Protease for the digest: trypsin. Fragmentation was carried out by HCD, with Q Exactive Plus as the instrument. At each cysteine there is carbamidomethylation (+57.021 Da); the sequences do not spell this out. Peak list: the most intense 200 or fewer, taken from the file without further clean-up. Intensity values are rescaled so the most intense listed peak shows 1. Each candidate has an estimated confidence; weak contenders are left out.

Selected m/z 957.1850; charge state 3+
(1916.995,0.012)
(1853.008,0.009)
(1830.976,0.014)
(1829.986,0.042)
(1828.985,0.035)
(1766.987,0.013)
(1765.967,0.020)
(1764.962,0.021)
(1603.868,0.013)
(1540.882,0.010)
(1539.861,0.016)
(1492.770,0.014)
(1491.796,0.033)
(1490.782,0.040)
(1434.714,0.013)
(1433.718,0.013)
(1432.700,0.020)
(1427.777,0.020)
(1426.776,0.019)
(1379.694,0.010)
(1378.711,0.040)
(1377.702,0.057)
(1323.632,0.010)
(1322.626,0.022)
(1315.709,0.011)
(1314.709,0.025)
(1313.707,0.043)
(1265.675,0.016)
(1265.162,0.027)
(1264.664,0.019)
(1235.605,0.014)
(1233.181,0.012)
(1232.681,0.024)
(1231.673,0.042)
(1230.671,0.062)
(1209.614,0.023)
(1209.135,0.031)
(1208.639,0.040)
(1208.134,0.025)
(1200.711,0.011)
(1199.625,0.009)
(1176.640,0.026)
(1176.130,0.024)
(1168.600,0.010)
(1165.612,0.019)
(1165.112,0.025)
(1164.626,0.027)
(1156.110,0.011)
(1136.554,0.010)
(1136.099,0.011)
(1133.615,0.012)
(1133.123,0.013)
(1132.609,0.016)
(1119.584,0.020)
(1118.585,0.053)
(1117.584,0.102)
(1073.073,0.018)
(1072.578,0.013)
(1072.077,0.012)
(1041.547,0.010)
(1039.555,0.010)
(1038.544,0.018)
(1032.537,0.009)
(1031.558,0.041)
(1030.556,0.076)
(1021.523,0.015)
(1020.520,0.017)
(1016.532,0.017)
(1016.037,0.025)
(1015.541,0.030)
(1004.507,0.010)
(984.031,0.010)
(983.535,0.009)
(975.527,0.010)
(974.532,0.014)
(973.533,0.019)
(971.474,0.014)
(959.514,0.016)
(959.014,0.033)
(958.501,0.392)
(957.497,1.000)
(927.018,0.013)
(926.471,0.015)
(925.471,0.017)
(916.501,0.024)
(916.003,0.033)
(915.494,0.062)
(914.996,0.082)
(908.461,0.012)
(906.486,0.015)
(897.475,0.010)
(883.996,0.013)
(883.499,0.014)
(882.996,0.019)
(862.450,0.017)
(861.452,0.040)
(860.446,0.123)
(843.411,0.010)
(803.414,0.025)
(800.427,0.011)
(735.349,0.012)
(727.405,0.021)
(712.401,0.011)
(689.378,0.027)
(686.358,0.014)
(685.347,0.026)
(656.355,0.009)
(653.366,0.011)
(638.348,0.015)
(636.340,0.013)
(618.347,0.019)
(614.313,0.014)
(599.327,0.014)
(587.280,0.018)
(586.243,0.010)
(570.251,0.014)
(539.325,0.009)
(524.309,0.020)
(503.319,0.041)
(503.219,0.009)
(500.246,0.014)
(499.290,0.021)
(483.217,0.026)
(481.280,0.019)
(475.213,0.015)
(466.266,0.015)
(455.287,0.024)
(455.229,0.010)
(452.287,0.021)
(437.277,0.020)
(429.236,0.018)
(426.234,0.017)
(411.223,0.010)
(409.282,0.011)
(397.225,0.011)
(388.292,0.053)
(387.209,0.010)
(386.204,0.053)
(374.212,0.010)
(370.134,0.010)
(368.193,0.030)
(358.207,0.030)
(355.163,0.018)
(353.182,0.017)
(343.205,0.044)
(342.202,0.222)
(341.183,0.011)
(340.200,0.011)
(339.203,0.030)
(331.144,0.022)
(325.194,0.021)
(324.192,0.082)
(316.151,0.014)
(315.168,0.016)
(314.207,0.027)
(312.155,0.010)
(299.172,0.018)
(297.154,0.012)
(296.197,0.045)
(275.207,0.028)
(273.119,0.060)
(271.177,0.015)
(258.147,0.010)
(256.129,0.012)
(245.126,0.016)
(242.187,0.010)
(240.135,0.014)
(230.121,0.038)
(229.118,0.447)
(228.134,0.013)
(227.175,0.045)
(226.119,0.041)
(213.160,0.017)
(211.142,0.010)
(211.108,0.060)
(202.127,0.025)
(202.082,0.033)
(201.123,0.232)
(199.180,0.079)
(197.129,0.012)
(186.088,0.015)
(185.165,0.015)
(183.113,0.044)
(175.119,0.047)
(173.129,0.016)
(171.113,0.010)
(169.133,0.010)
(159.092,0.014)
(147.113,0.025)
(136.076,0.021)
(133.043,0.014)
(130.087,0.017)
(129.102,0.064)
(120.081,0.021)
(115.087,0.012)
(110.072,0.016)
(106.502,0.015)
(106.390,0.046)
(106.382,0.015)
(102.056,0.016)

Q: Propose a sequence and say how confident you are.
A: EVILSGGAINSPQLLM[Oxidation]LSGIGNADDLKK
Confidence: 99%
Runners-up: n/a

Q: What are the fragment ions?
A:
m/z 102.056: a1
m/z 129.102: y1-18
m/z 130.087: y1-17
m/z 147.113: y1
m/z 171.113: int GI
m/z 185.165: int VI-28
m/z 186.088: int NA
m/z 199.180: int IL-28
m/z 201.123: a2
m/z 202.082: int NS
m/z 202.127: a2 isotope
m/z 211.108: b2-18
m/z 213.160: int VI
m/z 226.119: int PQ
m/z 227.175: int IL
m/z 228.134: int IN
m/z 229.118: b2
m/z 230.121: b2 isotope
m/z 240.135: int LSG-18
m/z 242.187: int LK
m/z 258.147: int LSG
m/z 273.119: int SGGA
m/z 275.207: y2
m/z 297.154: int INS-18
m/z 299.172: int AIN
m/z 314.207: a3
m/z 315.168: int INS
m/z 324.192: b3-18
m/z 325.194: b3-18 isotope
m/z 339.203: int PQL
m/z 342.202: b3
m/z 343.205: b3 isotope
m/z 374.212: int LLM[Oxidation]
m/z 386.204: int AINS
m/z 387.209: int AINS isotope
m/z 388.292: y3
m/z 426.234: int SPQL
m/z 437.277: b4-18
m/z 452.287: int PQLL
m/z 455.287: b4
m/z 503.319: y4
m/z 524.309: b5-18
m/z 599.327: int PQLLM[Oxidation]
m/z 618.347: y5
m/z 638.348: b7-18
m/z 656.355: b7
m/z 689.378: y6
m/z 712.401: int PQLLM[Oxidation]L
m/z 727.405: b8
m/z 843.411: y8-17
m/z 860.446: y8
m/z 861.452: y8 isotope
m/z 862.450: y8 2nd isotope
m/z 882.996: y17-64^2+
m/z 883.499: y17-64^2+ isotope
m/z 883.996: y17-64^2+ 2nd isotope
m/z 906.486: y17-17^2+
m/z 914.996: y17^2+
m/z 915.494: y17^2+ isotope
m/z 916.003: y17^2+ 2nd isotope
m/z 916.501: y17^2+ 3rd isotope
m/z 973.533: y9
m/z 974.532: y9 isotope
m/z 983.535: y19-64^2+
m/z 984.031: y19-64^2+ isotope
m/z 1015.541: y19^2+
m/z 1016.037: y19^2+ isotope
m/z 1016.532: y19^2+ 2nd isotope
m/z 1030.556: y10
m/z 1031.558: y10 isotope
m/z 1041.547: b11
m/z 1072.077: y20^2+
m/z 1072.578: y20^2+ isotope
m/z 1073.073: y20^2+ 2nd isotope
m/z 1117.584: y11
m/z 1118.585: y11 isotope
m/z 1119.584: y11 2nd isotope
m/z 1132.609: y23-64^2+
m/z 1136.099: y22^2+
m/z 1156.110: y23-17^2+
m/z 1164.626: y23^2+
m/z 1176.130: y24-64^2+
m/z 1176.640: y24-64^2+ isotope
m/z 1199.625: y24-17^2+
m/z 1208.134: y24^2+
m/z 1208.639: y24^2+ isotope
m/z 1209.135: y24^2+ 2nd isotope
m/z 1230.671: y12
m/z 1231.673: y12 isotope
m/z 1232.681: y25-64^2+
m/z 1233.181: y25-64^2+ isotope
m/z 1264.664: y25^2+
m/z 1265.162: y25^2+ isotope
m/z 1265.675: y25^2+ 2nd isotope
m/z 1313.707: y13-64
m/z 1314.709: y13-64 isotope
m/z 1315.709: y13-64 2nd isotope
m/z 1377.702: y13
m/z 1378.711: y13 isotope
m/z 1490.782: y14
m/z 1491.796: y14 isotope
m/z 1603.868: y15
m/z 1828.985: y17
m/z 1829.986: y17 isotope
m/z 1830.976: y17 2nd isotope